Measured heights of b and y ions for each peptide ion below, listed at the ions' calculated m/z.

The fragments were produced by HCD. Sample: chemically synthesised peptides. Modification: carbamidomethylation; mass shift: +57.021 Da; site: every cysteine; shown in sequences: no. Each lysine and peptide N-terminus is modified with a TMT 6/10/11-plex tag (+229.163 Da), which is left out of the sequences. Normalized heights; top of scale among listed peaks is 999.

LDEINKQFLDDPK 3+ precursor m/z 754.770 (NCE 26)
343.2543	20	b1
458.2812	39	b2
473.3285	568	y2
586.3580	20	b6^2+
587.3238	20	b3
588.3555	78	y3
650.3873	39	b7^2+
703.3824	20	y4
723.9215	59	b8^2+
780.4635	59	b9^2+
816.4664	20	y5
837.9770	235	b10^2+
838.4928	157	y10^2+
895.4905	999	b11^2+
903.0141	59	y11^2+
960.5276	39	y12^2+

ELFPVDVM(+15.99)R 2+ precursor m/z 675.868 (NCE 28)
175.1190	260	y1
322.1544	20	y2
359.2128	470	b1
421.2228	999	y3
472.2969	350	b2
536.2497	20	y4
619.3653	729	b3
716.4180	20	b4
732.3709	270	y6
879.4393	110	y7
930.5134	969	b6
992.5234	110	y8
1029.5818	110	b7
1176.6172	40	b8

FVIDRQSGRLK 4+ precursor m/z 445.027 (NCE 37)
351.7448	60	y4^2+
358.5629	450	y7^3+
376.2757	879	y1
377.2386	619	b1
395.2608	170	y5^2+
430.2490	130	b9^3+
430.7632	250	b5^2+
459.2901	400	y6^2+
476.3070	999	b2
489.3598	330	y2
494.7925	40	b6^2+
566.8193	130	b8^2+
589.3911	180	b3
704.4180	310	b4

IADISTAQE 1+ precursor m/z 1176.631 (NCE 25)
276.1190	30	y2
343.2543	320	b1
347.1561	10	y3
414.2914	300	b2
529.3184	999	b3
535.2358	20	y5
642.4024	629	b4
648.3199	10	y6
729.4344	300	b5
830.4821	230	b6
834.3840	20	y8
901.5192	290	b7
1029.5778	130	b8

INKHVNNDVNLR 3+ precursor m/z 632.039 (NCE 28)
175.1190	999	y1
288.2030	105	y2
343.2543	631	b1
402.2459	105	y3
407.7812	315	b3^2+
457.2972	105	b2
476.3106	736	b4^2+
501.3144	999	y4
525.8448	315	b5^2+
582.8663	105	b6^2+
616.3413	158	y5
639.8878	105	b7^2+
697.4012	999	b8^2+
719.4099	105	y10^2+
730.3842	158	y6
746.9354	105	b9^2+
776.4313	315	y11^2+
803.9569	263	b10^2+
844.4272	526	y7
860.4990	263	b11^2+
943.4955	368	y8
1080.5544	263	y9

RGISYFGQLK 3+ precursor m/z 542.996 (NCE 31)
193.6393	21	b1^2+
222.1500	21	b2^2+
245.1835	42	y2^2+
309.2128	42	y3^2+
322.2081	128	b4^2+
376.2757	999	y1
386.2713	42	b1
403.7397	319	b5^2+
411.2578	42	y5^2+
477.2740	446	b6^2+
489.3598	914	y2
505.7847	340	b7^2+
569.8140	744	b8^2+
617.4184	213	y3
643.4089	64	b4
674.4398	765	y4
806.4722	234	b5
821.5082	170	y5
953.5406	106	b6
984.5716	42	y6
1010.5621	149	b7
1138.6206	106	b8

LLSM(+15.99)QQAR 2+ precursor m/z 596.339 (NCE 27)
175.1190	659	y1
246.1561	80	y2
343.2543	999	b1
374.2146	80	y3
456.3383	500	b2
502.2732	60	y4
543.3704	120	b3
690.4058	190	b4
736.3406	270	y6
818.4644	120	b5
849.4247	450	y7
946.5229	120	b6
1017.5601	220	b7

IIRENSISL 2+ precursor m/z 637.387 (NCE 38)
132.1019	240	y1
219.1339	729	y2
343.2543	290	b1
371.2447	170	b4^2+
428.2661	210	b5^2+
456.3383	270	b2
471.7821	999	b6^2+
528.3242	619	b7^2+
571.8402	749	b8^2+
612.4395	30	b3
741.4821	40	b4
818.4366	110	y7
855.5250	50	b5
931.5208	250	y8
942.5570	210	b6
1055.6411	100	b7
1142.6731	30	b8

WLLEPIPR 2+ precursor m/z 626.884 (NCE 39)
175.1190	160	y1
272.1717	310	y2
416.2495	390	b1
482.3085	999	y4
529.3336	380	b2
611.3511	70	y5
642.4177	380	b3
724.4352	150	y6
771.4603	769	b4
837.5193	230	y7
868.5130	130	b5
981.5970	130	b6

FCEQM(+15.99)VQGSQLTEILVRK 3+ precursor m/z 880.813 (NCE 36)
376.2757	999	y1
377.2386	278	b1
429.3103	333	y5^2+
493.8316	55	y6^2+
532.3768	111	y2
537.2693	222	b2
544.3555	55	y7^2+
600.8975	55	y8^2+
631.4453	55	y3
664.9268	55	y9^2+
666.3119	389	b3
708.4428	55	y10^2+
736.9536	222	y11^2+
744.5293	111	y4
794.3704	444	b4
800.9828	278	y12^2+
850.5170	166	y13^2+
857.6134	111	y5
941.4058	166	b5
986.6560	166	y6
988.0640	55	y15^2+
1040.4742	166	b6
1087.7036	333	y7
1132.6006	55	y17^2+
1200.7877	166	y8
1328.8463	55	y9
1415.8783	55	y10
1472.8998	222	y11
1600.9584	166	y12

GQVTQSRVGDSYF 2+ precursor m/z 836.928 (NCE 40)
166.0863	50	y1
287.1917	290	b1
329.1496	110	y2
415.2502	599	b2
493.7827	250	b7^2+
514.3187	559	b3
571.8276	50	b9^2+
615.3663	320	b4
629.3411	999	b10^2+
672.8571	70	b11^2+
743.4249	270	b5
754.3887	40	b12^2+
830.4570	140	b6
843.3995	80	y7
930.4316	60	y8
1058.4901	40	y9
1159.5378	80	y10
1258.6062	70	y11